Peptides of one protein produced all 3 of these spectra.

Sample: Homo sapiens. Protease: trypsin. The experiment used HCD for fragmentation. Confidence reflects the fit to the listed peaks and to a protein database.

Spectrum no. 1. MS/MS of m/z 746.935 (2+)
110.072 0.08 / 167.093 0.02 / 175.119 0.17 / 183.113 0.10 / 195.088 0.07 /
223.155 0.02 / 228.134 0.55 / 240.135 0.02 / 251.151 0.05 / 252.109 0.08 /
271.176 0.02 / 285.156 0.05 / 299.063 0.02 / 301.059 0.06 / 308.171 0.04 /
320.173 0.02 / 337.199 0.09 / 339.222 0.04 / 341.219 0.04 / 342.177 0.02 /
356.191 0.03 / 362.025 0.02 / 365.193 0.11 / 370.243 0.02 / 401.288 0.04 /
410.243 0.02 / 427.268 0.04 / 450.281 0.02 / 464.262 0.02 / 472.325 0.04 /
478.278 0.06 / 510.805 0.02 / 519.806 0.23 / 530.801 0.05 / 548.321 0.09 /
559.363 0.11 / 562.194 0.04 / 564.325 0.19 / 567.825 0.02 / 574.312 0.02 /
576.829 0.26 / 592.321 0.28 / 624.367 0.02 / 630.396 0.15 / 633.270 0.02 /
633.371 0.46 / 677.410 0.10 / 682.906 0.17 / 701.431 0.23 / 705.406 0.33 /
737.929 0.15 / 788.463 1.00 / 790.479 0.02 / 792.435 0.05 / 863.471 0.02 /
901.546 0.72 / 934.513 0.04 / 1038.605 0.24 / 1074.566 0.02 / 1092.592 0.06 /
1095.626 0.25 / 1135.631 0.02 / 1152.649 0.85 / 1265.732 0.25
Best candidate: GAVLGGHLSAASALLR (secure, 99%)
Ion assignments: 110.072: H immonium, 167.093: int. GH-CO, 175.119: y(1), 195.088: int. GH, 223.155: int. HL-CO, 228.134: b(3), 251.151: int. HL, 252.109: int. GGH, 271.176: y(2)-NH3, 308.171: int. GHL, 341.219: b(4), 365.193: int. LGGH, 401.288: y(3), 472.325: y(4), 510.805: y(10)-H2O++, 519.806: y(10)++, 548.321: y(11)++, 564.325: a(7), 567.825: y(12)-H2O++, 574.312: b(7)-H2O, 576.829: y(12)++, 592.321: b(7), 624.367: y(13)-H2O++, 630.396: y(6), 633.371: y(13)++, 677.410: a(8), 682.906: y(14)++, 701.431: y(7), 705.406: b(8), 737.929: parent-H2O++, 788.463: y(8), 792.435: b(9), 863.471: b(10), 901.546: y(9), 934.513: b(11), 1038.605: y(10), 1074.566: b(13)-H2O, 1092.592: b(13), 1095.626: y(11), 1135.631: y(12)-NH3, 1152.649: y(12), 1265.732: y(13)

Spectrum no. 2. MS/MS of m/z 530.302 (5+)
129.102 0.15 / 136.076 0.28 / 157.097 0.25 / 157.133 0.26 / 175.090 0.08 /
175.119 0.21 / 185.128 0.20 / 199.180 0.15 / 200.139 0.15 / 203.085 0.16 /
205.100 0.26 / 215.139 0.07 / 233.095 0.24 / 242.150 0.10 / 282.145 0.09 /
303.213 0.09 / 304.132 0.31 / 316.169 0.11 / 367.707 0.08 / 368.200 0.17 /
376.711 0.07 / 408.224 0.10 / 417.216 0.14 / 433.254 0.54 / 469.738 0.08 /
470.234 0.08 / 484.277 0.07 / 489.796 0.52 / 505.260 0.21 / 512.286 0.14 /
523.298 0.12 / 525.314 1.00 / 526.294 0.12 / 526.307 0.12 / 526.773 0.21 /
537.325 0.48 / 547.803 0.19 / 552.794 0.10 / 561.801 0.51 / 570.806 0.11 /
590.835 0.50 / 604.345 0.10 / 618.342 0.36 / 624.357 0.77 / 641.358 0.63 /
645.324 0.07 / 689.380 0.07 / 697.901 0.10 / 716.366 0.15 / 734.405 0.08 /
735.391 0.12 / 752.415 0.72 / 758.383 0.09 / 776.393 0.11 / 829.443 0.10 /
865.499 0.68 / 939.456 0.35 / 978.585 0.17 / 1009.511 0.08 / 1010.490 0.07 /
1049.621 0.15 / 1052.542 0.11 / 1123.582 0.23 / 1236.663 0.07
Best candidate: QPAKPPSSYIALITMAILQSPHKR (secure, 99%)
Ion assignments: 136.076: Y immonium, 157.133: int. IA-CO, 175.090: int. MA-CO, 175.119: y(1), 185.128: int. IA, 200.139: int. AK, 203.085: int. MA, 205.100: int. TM-CO, 215.139: int. IT, 233.095: int. TM, 242.150: int. LQ, 282.145: int. PPS, 303.213: y(2), 304.132: int. TMA, 316.169: int. MAI, 367.707: y(6)-H2O++, 368.200: y(6)-NH3++, 376.711: y(6)++, 408.224: b(4)-NH3, 417.216: int. ITMA, 433.254: y(7)++, 469.738: b(9)-H2O++, 470.234: b(9)-NH3++, 489.796: y(8)++, 525.314: y(9)++, 526.773: b(10)-NH3++, 537.325: y(4), 561.801: b(11)-H2O++, 570.806: b(11)++, 590.835: y(10)++, 618.342: b(12)-H2O++, 624.357: y(5), 641.358: y(11)++, 645.324: int. PPSSYI, 689.380: y(12)-NH3++, 697.901: y(12)++, 735.391: y(6)-NH3, 752.415: y(6), 776.393: b(8)-NH3, 865.499: y(7), 939.456: b(9)-NH3, 978.585: y(8), 1049.621: y(9), 1052.542: b(10)-NH3, 1123.582: b(11)-NH3, 1236.663: b(12)-NH3

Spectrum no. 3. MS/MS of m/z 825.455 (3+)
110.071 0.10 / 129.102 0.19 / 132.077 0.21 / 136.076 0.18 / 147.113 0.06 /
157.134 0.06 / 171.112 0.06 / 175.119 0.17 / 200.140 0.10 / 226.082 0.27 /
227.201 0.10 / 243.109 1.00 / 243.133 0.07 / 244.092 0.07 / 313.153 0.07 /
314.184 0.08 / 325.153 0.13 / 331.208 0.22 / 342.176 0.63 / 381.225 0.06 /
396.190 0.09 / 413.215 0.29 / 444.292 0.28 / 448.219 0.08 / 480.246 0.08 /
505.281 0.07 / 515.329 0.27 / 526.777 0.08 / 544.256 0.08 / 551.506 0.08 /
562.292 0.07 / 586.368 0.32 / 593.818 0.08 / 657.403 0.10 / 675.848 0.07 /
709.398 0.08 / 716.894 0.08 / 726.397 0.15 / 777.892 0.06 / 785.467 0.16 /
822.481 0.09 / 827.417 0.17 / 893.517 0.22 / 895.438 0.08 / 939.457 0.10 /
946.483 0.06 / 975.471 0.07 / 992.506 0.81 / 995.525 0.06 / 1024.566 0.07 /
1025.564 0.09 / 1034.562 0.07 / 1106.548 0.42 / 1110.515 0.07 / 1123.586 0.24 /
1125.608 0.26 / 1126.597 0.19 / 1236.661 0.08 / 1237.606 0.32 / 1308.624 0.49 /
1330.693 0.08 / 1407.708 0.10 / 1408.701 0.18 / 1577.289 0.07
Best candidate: [Gln->pyro-Glu]-QPAKPPSSYIALITMAILQSPHK (secure, 99%)
Ion assignments: 110.071: H immonium, 129.102: y(1)-H2O, 136.076: Y immonium, 147.113: y(1), 313.153: int. QSP, 381.225: y(3), 505.281: b(5), 526.777: b(10)++, 562.292: b(11)++, 709.398: y(6), 716.894: b(14)-H2O++, 822.481: y(7), 893.517: y(8), 939.457: b(9), 1024.566: y(9), 1025.564: y(19)-NH3++, 1106.548: b(11)-NH3, 1123.586: b(11), 1125.608: y(10), 1236.661: b(12)

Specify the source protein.
Forkhead box protein D4 (FOXD4, Q12950).

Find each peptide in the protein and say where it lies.
QPAKPPSSYIALITMAILQSPHK (101-123), QPAKPPSSYIALITMAILQSPHKR (101-124), GAVLGGHLSAASALLR (382-397).

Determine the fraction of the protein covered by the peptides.
40 of 439 residues covered (9%).